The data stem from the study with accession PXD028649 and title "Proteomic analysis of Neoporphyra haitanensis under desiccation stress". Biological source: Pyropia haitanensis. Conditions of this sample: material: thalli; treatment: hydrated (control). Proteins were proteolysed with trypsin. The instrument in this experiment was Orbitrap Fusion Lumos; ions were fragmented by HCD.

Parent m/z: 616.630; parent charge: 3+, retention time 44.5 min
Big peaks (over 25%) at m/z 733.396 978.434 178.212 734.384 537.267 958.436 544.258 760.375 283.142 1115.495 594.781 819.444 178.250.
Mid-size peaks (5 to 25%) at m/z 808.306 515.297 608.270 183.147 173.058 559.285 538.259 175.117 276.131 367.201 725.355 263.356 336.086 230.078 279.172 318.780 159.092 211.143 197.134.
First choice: GDGVAEAWLGHPVFQDK + a sodium ion in place of a proton (+21.982 Da) (site open)
Match confidence: low, 40%
Neutral mass: 1846.868 Da
Peak annotations: 159.09 -> immonium W, 173.06 -> b2, 230.08 -> b3, 367.20 -> y6(2+), 537.27 -> y4, 559.29 -> y15(3+), 733.40 -> y6, 760.38 -> y13(2+), 978.43 -> b10, 1115.50 -> b11